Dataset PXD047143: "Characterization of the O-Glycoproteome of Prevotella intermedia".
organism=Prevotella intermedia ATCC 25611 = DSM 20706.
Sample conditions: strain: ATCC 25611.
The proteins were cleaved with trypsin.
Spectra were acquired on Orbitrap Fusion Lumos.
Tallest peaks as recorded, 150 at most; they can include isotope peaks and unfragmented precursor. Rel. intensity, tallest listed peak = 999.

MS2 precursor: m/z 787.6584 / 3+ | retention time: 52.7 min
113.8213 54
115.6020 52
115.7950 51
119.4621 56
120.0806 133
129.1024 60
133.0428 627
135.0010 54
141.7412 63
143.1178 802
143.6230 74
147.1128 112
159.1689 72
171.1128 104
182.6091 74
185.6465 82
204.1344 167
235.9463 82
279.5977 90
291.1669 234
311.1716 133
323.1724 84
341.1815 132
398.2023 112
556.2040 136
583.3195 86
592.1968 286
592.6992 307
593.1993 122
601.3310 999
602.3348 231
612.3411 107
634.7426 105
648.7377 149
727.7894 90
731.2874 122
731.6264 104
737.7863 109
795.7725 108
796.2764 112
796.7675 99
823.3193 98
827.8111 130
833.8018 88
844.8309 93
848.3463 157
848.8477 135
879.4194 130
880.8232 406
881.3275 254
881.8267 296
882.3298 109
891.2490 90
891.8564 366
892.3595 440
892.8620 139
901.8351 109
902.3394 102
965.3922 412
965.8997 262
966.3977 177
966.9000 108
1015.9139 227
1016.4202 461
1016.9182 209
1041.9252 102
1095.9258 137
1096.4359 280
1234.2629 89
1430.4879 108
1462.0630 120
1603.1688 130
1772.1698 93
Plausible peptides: {"GLC(+57.02)TFSGFC(+57.02)DLWYDPNVSGK with a calcium ion in place of two protons (+37.947 Da) (unlocalised)": 0.90}
Interpreted peaks:
  601.3310 y6
  143.1178 a2
  133.0428 C(cam) immonium
  1016.4202 y17++ isotope
  892.3595 y15++ isotope
  965.3922 y16++
  891.8564 y15++
  1096.4359 y18++ isotope
  965.8997 y16++ isotope
  291.1669 y3
  602.3348 y6 isotope
  1015.9139 y17++
  1016.9182 y17++ 2nd isotope
  966.3977 y16++ 2nd isotope
  204.1344 y2
  848.3463 y14++
  892.8620 y15++ 2nd isotope
  1095.9258 y18++
  848.8477 y14++ isotope
  120.0806 F immonium
  311.1716 internal-PNV
  879.4194 y8
  147.1128 y1
  398.2023 internal-PNVS
  737.7863 y12-NH3++
  966.9000 y16++ 3rd isotope
  171.1128 b2
  583.3195 y6-H2O
  129.1024 y1-H2O